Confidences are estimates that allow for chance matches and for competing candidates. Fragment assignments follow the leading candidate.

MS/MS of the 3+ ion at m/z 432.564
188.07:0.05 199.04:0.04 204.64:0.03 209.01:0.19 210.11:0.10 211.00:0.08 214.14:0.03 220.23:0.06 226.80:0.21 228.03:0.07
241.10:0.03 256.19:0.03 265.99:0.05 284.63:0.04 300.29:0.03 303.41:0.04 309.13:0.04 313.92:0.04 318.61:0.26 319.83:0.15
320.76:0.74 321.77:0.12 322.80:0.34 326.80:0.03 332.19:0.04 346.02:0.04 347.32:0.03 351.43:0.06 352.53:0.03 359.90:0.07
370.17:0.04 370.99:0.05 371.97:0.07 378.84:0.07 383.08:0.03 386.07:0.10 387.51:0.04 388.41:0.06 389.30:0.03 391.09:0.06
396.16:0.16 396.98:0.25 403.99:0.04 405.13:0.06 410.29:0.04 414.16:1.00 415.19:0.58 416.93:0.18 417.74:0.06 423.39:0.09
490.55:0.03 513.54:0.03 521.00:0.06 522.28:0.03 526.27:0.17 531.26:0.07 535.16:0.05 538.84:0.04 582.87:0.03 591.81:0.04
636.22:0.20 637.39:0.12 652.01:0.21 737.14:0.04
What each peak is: y3 (359.90), y4 (416.93), y6^2 (322.80), b2 (226.80), b5 (652.01), b2-18 or y4^2 (209.01), y4 M+1 (417.74)
Candidate peptides:
1) ILYFDLNGQGR	fairly confident, 95%
Formula: C59H90N16O17 | Calculated mass: 1294.6670 Da | Backbone bonds with an ion: 4 of 10 | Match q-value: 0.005 | Protein match: Pyruvate carboxylase (C8U37_10548, A0A2T5IMW3)

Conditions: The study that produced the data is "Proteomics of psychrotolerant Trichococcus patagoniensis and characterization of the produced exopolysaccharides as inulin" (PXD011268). This one is from Trichococcus patagoniensis. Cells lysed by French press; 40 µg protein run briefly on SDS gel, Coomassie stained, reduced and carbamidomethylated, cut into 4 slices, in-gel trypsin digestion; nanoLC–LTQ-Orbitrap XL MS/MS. Sample conditions: strain: DSM 18806T; material: cells; treatment: growth at 30 °C; extract: French press lysate, in-gel tryptic digest; fraction: gel slice d. Cleavage enzyme: trypsin. MS/MS fragmentation: CID. MS2 resolution: low (0.5 m/z tolerance).